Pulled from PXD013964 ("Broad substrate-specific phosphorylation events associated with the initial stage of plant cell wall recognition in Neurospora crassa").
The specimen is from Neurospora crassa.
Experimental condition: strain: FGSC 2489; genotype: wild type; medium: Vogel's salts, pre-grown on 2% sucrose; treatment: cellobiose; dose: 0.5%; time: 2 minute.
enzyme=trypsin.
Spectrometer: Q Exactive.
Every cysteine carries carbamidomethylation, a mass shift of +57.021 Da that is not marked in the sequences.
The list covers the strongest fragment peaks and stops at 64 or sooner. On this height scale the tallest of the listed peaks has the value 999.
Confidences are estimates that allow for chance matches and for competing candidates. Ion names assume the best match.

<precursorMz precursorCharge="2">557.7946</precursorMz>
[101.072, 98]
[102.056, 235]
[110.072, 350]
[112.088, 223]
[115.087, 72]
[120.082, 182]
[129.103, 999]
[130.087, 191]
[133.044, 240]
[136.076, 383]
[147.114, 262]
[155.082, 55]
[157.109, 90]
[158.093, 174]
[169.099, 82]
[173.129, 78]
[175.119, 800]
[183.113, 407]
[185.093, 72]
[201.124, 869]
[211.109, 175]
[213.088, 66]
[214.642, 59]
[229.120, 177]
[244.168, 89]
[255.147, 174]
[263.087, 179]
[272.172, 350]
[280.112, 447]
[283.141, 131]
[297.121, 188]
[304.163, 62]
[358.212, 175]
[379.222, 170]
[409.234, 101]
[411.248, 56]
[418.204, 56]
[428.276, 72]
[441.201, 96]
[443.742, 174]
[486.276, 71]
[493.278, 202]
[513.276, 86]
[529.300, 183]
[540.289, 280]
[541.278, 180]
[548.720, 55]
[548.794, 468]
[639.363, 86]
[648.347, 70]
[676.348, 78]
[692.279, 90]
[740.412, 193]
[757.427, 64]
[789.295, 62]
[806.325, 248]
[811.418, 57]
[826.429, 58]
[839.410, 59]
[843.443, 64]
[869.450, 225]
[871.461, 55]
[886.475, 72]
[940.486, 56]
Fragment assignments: 175.119 (y(1)) | 272.172 (y(2)) | 428.276 (y(3)) | 757.427 (y(6)) | 379.222 (y(6)^2+) | 886.475 (y(7)) | 443.742 (y(7)^2+) | 493.278 (y(8)^2+) | 229.120 (b(2)) | 940.486 (b(8)) | 157.109 (y(1)-H2O) | 158.093 (y(1)-NH3) | 255.147 (y(2)-NH3) | 411.248 (y(3)-NH3) | 540.289 (y(4)-NH3) | 639.363 (y(5)-NH3) | 740.412 (y(6)-NH3) | 869.450 (y(7)-NH3) | 211.109 (b(2)-H2O) | 441.201 (b(4)-H2O) | 102.056 (a(1)) | 201.124 (a(2)) | 548.794 (p-H2O^2+) | 112.088 (imm. R-NH3)
Top hit: EVETVERPR
P(correct): 99%
Modifications: none | Elemental formula: C46H79N15O17 | Monoisotopic mass: 1113.5778 Da | Intensity explained: 46% | Cleavages seen: 6 of 8 | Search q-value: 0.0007 | Taxon: Neurospora crassa